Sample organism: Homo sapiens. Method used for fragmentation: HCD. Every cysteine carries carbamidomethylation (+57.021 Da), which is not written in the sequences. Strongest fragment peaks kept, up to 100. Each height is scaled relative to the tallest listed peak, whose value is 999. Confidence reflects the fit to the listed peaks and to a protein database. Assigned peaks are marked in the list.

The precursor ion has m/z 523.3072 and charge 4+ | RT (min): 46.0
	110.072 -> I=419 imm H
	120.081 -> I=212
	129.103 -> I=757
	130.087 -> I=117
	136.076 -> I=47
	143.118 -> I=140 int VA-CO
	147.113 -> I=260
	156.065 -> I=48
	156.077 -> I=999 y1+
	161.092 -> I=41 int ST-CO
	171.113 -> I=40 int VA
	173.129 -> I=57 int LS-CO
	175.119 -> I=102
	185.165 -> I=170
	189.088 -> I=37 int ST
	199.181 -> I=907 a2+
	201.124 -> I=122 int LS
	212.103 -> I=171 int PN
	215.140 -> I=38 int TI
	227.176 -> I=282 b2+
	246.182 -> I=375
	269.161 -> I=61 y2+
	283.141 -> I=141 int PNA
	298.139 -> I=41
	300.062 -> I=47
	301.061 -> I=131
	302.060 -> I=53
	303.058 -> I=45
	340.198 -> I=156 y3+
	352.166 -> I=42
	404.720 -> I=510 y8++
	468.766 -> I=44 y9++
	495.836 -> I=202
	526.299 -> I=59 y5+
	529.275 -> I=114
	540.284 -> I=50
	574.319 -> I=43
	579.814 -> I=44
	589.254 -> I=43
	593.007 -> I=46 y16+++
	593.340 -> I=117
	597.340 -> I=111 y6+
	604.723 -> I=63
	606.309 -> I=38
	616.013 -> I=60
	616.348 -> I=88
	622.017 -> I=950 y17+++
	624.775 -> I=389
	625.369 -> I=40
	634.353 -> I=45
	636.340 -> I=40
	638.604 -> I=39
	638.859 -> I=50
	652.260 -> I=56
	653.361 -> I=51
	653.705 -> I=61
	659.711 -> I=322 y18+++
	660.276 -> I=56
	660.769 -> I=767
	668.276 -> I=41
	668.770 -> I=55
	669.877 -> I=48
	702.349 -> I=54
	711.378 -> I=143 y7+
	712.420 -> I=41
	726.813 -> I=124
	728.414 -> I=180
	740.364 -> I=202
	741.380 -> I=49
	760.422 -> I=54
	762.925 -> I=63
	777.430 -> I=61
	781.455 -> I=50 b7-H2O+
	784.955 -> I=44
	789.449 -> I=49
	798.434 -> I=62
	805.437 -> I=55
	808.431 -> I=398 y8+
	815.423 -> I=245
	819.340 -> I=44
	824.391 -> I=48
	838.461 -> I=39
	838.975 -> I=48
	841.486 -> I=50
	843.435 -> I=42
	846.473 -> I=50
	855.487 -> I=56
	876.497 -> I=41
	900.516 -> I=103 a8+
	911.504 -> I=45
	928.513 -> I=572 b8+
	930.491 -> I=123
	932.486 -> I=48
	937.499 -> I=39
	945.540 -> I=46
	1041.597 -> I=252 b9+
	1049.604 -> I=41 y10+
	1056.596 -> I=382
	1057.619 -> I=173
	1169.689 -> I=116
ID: ILSTIDRELLKPNASVALH
Probability correct: 0.99
Next best: -
Modified residues: none
Chemical formula: C93H160N26O28
Calculated monoisotopic mass: 2089.1895 Da
Mass error: +4.9 ppm
Protein: 26S proteasome regulatory subunit 6B (PSMC4, P43686)
Location: 115-133
Species: Homo sapiens
Order not shown by the fragments: T4-E8, S15-V16